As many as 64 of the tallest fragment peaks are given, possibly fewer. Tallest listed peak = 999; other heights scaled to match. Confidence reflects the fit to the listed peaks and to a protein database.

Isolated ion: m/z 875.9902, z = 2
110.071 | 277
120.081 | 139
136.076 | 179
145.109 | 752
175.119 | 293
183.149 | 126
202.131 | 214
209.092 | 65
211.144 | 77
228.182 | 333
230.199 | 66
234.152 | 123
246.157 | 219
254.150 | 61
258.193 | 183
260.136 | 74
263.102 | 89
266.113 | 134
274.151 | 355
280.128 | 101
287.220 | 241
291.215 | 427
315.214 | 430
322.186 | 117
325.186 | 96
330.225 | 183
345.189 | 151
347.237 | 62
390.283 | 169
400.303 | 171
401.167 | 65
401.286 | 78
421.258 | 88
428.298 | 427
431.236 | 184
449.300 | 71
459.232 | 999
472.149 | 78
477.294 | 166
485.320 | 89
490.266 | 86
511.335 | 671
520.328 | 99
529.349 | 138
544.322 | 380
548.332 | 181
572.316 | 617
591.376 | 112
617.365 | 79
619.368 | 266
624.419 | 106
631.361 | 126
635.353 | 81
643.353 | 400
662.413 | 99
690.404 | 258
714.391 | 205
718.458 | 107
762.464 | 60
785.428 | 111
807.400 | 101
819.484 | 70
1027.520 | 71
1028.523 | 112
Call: (+144.10)-EANLAAAFGK(+144.10)PINF
How sure: 0.99
PTMs: an iTRAQ 4-plex tag on the N-terminus and an iTRAQ 4-plex tag on K10 | Chemical formula: C76[13C]6H127N19[15N]2O21 | Calculated mass: 1749.9657 Da | Bonds covered: 11 of 13 | Organism: Mus musculus | Precursor neutral mass: 1749.966 Da | Stretches of unproven order: P11-I12, N13-F14
Interpreted peaks:
110.071 | 277 (unassigned)
120.081 | 139 (imm(F))
136.076 | 179 (unassigned)
145.109 | 752 (tag ion)
175.119 | 293 (unassigned)
183.149 | 126 (unassigned)
202.131 | 214 (unassigned)
209.092 | 65 (unassigned)
211.144 | 77 (unassigned)
228.182 | 333 (unassigned)
230.199 | 66 (unassigned)
234.152 | 123 (unassigned)
246.157 | 219 (a1)
254.150 | 61 (unassigned)
258.193 | 183 (unassigned)
260.136 | 74 (unassigned)
263.102 | 89 (y2-NH3)
266.113 | 134 (unassigned)
274.151 | 355 (b1)
280.128 | 101 (y2)
287.220 | 241 (unassigned)
291.215 | 427 (unassigned)
315.214 | 430 (unassigned)
322.186 | 117 (unassigned)
325.186 | 96 (internal-PIN)
330.225 | 183 (unassigned)
345.189 | 151 (b2)
347.237 | 62 (unassigned)
390.283 | 169 (unassigned)
400.303 | 171 (unassigned)
401.167 | 65 (unassigned)
401.286 | 78 (unassigned)
421.258 | 88 (unassigned)
428.298 | 427 (unassigned)
431.236 | 184 (a3)
449.300 | 71 (unassigned)
459.232 | 999 (b3)
472.149 | 78 (unassigned)
477.294 | 166 (internal-FGK(+144.10))
485.320 | 89 (unassigned)
490.266 | 86 (y4)
511.335 | 671 (unassigned)
520.328 | 99 (unassigned)
529.349 | 138 (unassigned)
544.322 | 380 (a4)
548.332 | 181 (internal-AFGK(+144.10))
572.316 | 617 (b4)
591.376 | 112 (unassigned)
617.365 | 79 (unassigned)
619.368 | 266 (unassigned)
624.419 | 106 (unassigned)
631.361 | 126 (b10++)
635.353 | 81 (unassigned)
643.353 | 400 (b5)
662.413 | 99 (unassigned)
690.404 | 258 (unassigned)
714.391 | 205 (b6)
718.458 | 107 (unassigned)
762.464 | 60 (y5)
785.428 | 111 (b7)
807.400 | 101 (unassigned)
819.484 | 70 (y6)
1027.520 | 71 (unassigned)
1028.523 | 112 (unassigned)

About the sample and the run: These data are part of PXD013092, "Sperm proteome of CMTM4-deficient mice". The sample originates from Mus musculus. Sample conditions: material: sperm; itraq mix: Cmtm4 knockout and wild type. The digestion used trypsin. Acquisition instrument: Q Exactive.